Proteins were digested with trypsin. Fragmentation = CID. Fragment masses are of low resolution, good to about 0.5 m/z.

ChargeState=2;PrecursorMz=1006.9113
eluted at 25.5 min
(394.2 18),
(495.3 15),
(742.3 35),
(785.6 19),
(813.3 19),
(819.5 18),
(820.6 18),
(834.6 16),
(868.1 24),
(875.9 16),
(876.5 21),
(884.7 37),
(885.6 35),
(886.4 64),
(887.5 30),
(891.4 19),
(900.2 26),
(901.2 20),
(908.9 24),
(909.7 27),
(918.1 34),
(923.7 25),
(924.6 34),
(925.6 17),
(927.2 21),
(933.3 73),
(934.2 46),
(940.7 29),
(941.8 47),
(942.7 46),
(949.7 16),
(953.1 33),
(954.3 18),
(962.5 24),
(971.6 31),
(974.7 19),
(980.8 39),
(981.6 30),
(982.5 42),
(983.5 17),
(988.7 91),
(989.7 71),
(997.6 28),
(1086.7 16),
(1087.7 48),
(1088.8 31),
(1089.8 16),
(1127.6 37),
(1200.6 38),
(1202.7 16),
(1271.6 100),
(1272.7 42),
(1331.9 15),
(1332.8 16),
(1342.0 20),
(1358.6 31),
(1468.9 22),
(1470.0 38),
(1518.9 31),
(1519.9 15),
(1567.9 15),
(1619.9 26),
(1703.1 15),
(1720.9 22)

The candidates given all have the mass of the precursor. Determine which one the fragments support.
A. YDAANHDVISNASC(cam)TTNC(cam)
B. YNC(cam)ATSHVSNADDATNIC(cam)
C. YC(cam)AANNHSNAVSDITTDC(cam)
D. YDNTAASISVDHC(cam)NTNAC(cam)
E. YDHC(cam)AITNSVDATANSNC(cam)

Which one? A, YDAANHDVISNASC(cam)TTNC(cam). The b and y ions that match come to 18 for A, 5 for B, 4 for C, 6 for D and 5 for E.

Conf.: 0.99
Peak annotations:
- y3, 394.2
- y4, 495.3
- y6, 742.3
- y7, 813.3
- y16(2+), 868.1
- b8, 886.4
- b8 isotope, 887.5
- b17(2+), 918.1
- b9-17, 982.5
- b9-17 isotope, 983.5
- y10, 1127.6
- b11, 1200.6
- b12, 1271.6
- b12 isotope, 1272.7
- b13, 1358.6
- b16, 1720.9